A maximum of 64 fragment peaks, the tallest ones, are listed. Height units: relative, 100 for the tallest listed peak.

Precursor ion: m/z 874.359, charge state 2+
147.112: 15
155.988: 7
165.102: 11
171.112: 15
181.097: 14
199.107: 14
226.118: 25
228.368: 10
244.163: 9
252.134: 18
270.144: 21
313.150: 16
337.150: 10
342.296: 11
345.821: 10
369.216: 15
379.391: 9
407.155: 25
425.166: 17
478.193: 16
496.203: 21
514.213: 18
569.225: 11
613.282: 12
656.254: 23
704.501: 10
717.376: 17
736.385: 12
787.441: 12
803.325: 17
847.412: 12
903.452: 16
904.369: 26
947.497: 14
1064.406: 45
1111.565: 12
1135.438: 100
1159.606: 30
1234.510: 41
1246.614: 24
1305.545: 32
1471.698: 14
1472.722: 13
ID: EDPTAVAC[Carbamidomethyl]TFSC[Carbamidomethyl]MMK
Reliability: confident
Close rivals: none
Chemical formula: C71H114N18O25S4
Explained intensity: 58%
Source protein: Coatomer subunit gamma-1 (COPG1, Q9Y678)
Residues: 715-729
Organism: Homo sapiens
Identified fragments: 147.112 = y1; 171.112 = AV internal; 181.097 = PT-H2O internal; 199.107 = PT internal; 252.134 = PTA-H2O internal; 270.144 = PTA internal; 369.216 = PTAV internal; 425.166 = b4-H2O; 496.203 = b5-H2O; 514.213 = b5; 569.225 = y4; 613.282 = b6; 656.254 = y5; 803.325 = y6; 904.369 = y7; 1064.406 = y8; 1135.438 = y9; 1234.510 = y10; 1305.545 = y11

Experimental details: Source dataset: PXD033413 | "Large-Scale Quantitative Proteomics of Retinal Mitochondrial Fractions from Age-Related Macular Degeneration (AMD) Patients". Species of origin: Homo sapiens. Proteins were digested with trypsin. Run on Orbitrap Fusion Lumos.